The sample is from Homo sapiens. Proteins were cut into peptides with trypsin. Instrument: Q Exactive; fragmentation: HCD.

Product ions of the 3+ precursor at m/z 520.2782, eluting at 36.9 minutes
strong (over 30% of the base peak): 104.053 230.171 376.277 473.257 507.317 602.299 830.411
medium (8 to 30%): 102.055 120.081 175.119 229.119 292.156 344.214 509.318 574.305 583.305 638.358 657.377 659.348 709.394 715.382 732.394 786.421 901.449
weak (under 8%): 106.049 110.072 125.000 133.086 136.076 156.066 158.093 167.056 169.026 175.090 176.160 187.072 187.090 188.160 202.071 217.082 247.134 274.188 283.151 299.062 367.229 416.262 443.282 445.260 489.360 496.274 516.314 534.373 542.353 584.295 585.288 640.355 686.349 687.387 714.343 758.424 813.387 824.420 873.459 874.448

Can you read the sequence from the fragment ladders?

Charge 3+ and m/z 520.2782 put the neutral mass of the precursor at 1557.813 Da.

Starting from water plus a proton (19.018), the y series reads from the C-terminus:
y1 175.119: +156.101 = R
y2 274.188: +99.069 = V
y4 516.314: +242.126 = a gap that could be E + L/I
y6 732.394: +216.080 = a gap that could be D + T, or E + S
Step from the last y ion to MH+: 826.43 = an unread stretch

We read the b series from the N-terminus, starting from a proton (1.007):
b1 367.229: +366.222 = H with the terminal +229.16
b2 496.274: +129.045 = E
b3 583.305: +87.031 = S
b4 714.343: +131.038 = M

Given the precursor mass, the b ion at 714.343 and the y ion at 732.394 break bonds that are 113.09 apart: L/I

So far the sequence reads (tmt)-HESML(216.080 Da)(242.126 Da)VR, with masses in place of the unread parts. L is written for L/I.

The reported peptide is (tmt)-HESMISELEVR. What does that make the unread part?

The gap of 216.080 is SE, calculated 216.075.
The gap of 242.126 is LE, calculated 242.127.
The peptide's calculated mass is 1557.802 Da.

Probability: 99%
Identified fragments: {"102.055": "immonium E", "104.053": "immonium M", "110.072": "immonium H", "158.093": "y1-NH3", "175.119": "y1", "230.171": "intact tag", "274.188": "y2", "283.151": "b3-H2O^2", "292.156": "b3^2", "367.229": "b1", "496.274": "b2", "516.314": "y4", "583.305": "b3", "686.349": "a4", "714.343": "b4", "732.394": "y6"}